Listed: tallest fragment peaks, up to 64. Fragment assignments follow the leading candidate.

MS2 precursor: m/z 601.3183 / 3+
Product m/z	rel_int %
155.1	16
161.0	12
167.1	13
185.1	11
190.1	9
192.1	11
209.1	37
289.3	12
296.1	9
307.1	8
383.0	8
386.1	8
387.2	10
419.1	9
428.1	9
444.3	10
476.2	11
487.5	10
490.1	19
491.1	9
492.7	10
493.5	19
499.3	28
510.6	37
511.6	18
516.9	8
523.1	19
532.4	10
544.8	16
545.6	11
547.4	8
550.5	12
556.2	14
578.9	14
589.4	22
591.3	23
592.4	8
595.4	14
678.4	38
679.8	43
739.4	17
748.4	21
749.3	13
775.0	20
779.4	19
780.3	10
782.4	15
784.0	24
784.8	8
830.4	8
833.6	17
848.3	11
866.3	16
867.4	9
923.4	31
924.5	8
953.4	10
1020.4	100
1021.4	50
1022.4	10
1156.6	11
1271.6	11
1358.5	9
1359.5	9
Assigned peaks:
185.1	y1
419.1	y3
490.1	y4
591.3	y5
296.1	y5++
678.4	y6
779.4	y7
866.3	y8
923.4	y9
1020.4	y10
510.6	y10++
1156.6	y11
578.9	y11++
1271.6	y12
1358.5	y13
679.8	y13++
748.4	y14++
784.0	y15++
523.1	y15+++
833.6	y16++
556.2	y16+++
307.1	b3
444.3	b4
782.4	b7
739.4	y14-H2O++
167.1	y1-H2O or y2++
595.4	precursor-H2O+++
592.4	y5 isotope
780.3	y7 isotope
867.4	y8 isotope
924.5	y9 isotope
1021.4	y10 isotope
1359.5	y13 isotope
Possible peptides:
#1 K(+8)VAHSDK(+8)PGSTSTASFR(+10)	0.99
Chemical formula: C57[13C]18H122N16[15N]8O26
Calculated monoisotopic mass: 1800.9329 Da
Backbone bonds with an ion: 15 of 16

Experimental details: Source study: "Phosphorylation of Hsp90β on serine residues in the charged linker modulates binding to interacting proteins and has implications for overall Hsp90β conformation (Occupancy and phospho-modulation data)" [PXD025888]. Organism(s): Homo sapiens. MS instrument: Orbitrap Fusion. Fragment tolerance: 0.5 m/z.